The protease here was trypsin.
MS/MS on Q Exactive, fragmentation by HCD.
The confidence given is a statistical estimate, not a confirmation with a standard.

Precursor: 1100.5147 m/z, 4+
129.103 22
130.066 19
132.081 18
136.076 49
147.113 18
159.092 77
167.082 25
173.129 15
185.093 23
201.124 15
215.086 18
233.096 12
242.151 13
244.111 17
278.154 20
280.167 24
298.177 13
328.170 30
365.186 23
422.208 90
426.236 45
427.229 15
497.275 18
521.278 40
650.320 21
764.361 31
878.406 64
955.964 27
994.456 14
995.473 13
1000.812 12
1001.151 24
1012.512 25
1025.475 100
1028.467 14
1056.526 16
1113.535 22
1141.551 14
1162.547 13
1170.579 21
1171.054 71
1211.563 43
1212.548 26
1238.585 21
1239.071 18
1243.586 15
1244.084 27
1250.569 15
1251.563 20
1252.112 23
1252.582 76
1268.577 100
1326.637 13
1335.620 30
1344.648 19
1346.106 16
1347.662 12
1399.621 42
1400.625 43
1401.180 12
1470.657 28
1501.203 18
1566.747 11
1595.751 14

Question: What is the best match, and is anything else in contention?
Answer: MTIFEKEN[Deamidated]FIGRQWEISDDYPSLQAMGWFNNEVGSMK (90%)

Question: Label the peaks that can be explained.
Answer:
m/z 1268.577: y11
m/z 1025.475: y9
m/z 422.208: y4
m/z 159.092: immonium W
m/z 1252.582: b20(2+)
m/z 1171.054: b19(2+)
m/z 878.406: y8
m/z 136.076: immonium Y
m/z 426.236: int(PSLQ)
m/z 1211.563: y10
m/z 1400.625: y12 13C
m/z 1399.621: y12
m/z 521.278: y5
m/z 764.361: y7
m/z 1335.620: b22-H2O(2+)
m/z 328.170: b3-H2O
m/z 1470.657: y13
m/z 1244.084: b20-H2O(2+) 13C
m/z 955.964: b15(2+)
m/z 1012.512: b16(2+)
m/z 167.082: int(PS-H2O)
m/z 280.167: int(PSL-H2O)
m/z 1001.151: b25(3+) 13C
m/z 365.186: y3
m/z 185.093: int(PS)
m/z 1113.535: b18(2+)
m/z 129.103: y1-H2O
m/z 650.320: y6
m/z 1251.563: y11-NH3
m/z 278.154: y2
m/z 497.275: int(PSLQA)
m/z 215.086: b2-H2O
m/z 147.113: y1
m/z 244.111: int(GW)
m/z 201.124: int(IS)
m/z 173.129: int(IS-CO)
m/z 1243.586: b20-H2O(2+)
m/z 1250.569: b31(3+)
m/z 994.456: b8
m/z 242.151: int(LQ)
m/z 1162.547: b19-NH3(2+)
m/z 298.177: int(PSL)
m/z 1401.180: b23(2+)
m/z 233.096: b2
m/z 1000.812: b25(3+)

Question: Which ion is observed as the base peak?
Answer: Ion: y11. m/z: 1268.577. Corresponds to the last 11 residues (GWFNNEVGSMK), charge 1+.

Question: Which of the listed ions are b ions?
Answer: b2, b8, b15, b16, b18, b19, b20, b23, b25 and b31.

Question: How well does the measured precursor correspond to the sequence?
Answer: Against the calculated m/z of 1100.5091, the error is +5.1 ppm.

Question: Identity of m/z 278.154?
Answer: Ion: y2. m/z: 278.154. Corresponds to the last 2 residues (MK), charge 1+.